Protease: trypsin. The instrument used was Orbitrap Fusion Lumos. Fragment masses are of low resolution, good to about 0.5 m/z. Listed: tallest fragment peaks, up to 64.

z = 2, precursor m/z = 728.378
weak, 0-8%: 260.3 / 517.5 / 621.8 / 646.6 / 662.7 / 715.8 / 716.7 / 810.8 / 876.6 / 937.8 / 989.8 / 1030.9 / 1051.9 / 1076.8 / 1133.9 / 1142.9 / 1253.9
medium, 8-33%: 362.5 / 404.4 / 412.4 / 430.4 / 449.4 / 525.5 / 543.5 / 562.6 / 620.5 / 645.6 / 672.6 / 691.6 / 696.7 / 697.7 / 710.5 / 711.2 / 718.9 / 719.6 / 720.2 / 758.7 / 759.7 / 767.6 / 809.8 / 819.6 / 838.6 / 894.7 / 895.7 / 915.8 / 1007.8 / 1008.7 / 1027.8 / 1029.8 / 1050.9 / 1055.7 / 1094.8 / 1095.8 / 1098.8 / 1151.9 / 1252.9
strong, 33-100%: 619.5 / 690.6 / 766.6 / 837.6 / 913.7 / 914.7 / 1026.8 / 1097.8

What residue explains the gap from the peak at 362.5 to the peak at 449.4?
Gap 86.9: serine (S), residue mass 87.0.

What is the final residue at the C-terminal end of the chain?
Lysine (K).

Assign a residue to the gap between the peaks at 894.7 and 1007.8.
Gap: 113.1 | Match: leucine or isoleucine (L/I) | Residue mass: 113.1

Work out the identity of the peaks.
362.5 y4; 449.4 y5 +S; 562.6 y6 +L; 619.5 y7 +G; 766.6 y8 +F; 913.7 y9 +F; 1026.8 y10 +L; 1097.8 y11 +A; 260.3 b3 +SGD; 430.4 b5 +VA; 543.5 b6 +L; 690.6 b7 +F; 837.6 b8 +F; 894.7 b9 +G; 1007.8 b10 +L; 1094.8 b11 +S; 1151.9 b12 +G; 1252.9 b13 +T; 412.4 b5-18; 525.5 b6-18; 672.6 b7-18; 819.6 b8-18; 876.6 b9-18; 989.8 b10-18; 1076.8 b11-18; 1133.9 b12-18; 719.6 precursor-18^2; 620.5 y7+i; 691.6 b7+i; 767.6 y8+i; 838.6 b8+i; 914.7 y9+i; 1027.8 y10+i; 1095.8 b11+i; 1098.8 y11+i; 1253.9 b13+i

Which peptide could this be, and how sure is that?
1. SGDVALFFGLSGTGK - 99%

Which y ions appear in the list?
y4, y5, y6, y7, y8, y9, y10 and y11.

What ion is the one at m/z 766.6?
For m/z 766.6, the assignment is y8: the last 8 residues (FGLSGTGK), charge 1+.